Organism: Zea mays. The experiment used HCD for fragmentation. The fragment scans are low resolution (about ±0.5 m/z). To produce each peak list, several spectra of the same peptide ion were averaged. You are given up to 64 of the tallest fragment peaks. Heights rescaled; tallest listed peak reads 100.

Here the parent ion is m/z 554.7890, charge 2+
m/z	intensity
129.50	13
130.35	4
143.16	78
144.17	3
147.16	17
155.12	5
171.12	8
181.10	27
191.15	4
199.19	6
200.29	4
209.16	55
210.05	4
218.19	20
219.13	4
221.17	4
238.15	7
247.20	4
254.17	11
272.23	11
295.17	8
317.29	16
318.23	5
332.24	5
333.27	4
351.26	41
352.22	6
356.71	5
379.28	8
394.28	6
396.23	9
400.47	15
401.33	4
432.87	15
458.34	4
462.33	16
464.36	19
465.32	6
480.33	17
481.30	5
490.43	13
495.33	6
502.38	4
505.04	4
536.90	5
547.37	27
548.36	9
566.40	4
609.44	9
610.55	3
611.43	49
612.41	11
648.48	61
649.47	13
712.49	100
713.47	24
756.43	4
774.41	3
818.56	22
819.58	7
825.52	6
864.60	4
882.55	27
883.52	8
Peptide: EPGLTFM[+15.9949]VAK [99%]
Chemical formula: C50H81N11O15S | Bonds covered: 9 of 9
Peak labels: 147.16 is y1; 218.19 is y2; 317.29 is y3; 464.36 is y4; 611.43 is y5; 712.49 is y6; 356.71 is y6²⁺; 825.52 is y7; 882.55 is y8; 490.43 is y9²⁺; 864.60 is y8-H2O; 209.16 is b2-H2O; 379.28 is b4-H2O; 480.33 is b5-H2O; 774.41 is b7-H2O; 199.19 is a2; 465.32 is y4 isotope; 481.30 is b5-H2O isotope; 612.41 is y5 isotope; 713.47 is y6 isotope; 883.52 is y8 isotope